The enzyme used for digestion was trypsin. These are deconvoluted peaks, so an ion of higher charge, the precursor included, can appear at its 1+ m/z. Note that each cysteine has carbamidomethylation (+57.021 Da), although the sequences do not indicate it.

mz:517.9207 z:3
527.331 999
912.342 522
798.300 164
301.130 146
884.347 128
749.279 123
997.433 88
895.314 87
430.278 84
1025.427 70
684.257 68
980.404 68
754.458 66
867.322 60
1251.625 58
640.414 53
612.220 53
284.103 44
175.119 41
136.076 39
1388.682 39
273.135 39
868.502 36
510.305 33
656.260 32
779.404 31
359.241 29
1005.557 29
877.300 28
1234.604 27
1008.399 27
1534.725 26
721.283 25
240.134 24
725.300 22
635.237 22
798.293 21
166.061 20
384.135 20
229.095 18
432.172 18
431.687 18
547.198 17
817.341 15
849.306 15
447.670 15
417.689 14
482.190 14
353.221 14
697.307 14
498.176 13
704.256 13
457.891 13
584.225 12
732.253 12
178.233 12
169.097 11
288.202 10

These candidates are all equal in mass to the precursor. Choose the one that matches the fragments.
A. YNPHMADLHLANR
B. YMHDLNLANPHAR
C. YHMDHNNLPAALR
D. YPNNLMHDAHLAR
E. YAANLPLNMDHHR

C fits best. How many b and y ions match? 2 for A, 5 for B, 18 for C, 3 for D and 2 for E.

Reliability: confident
Peak identities:
175.12  y1
288.20  y2
359.24  y3
430.28  y4
527.33  y5
640.41  y6
754.46  y7
868.50  y8
1005.56  y9
1251.63  y11
1388.68  y12
301.13  b2
432.17  b3
547.20  b4
684.26  b5
798.30  b6
912.34  b7
1025.43  b8
510.31  y5-NH3
1234.60  y11-NH3
895.31  b7-NH3
447.67  b7-H2O++
1008.40  b8-NH3
273.14  a2
656.26  a5
884.35  a7
997.43  a8
169.10  PA internal
229.10  NN internal
240.13  PAA internal
353.22  LPAA internal
384.14  HMD internal
498.18  MDHN internal
136.08  Y immonium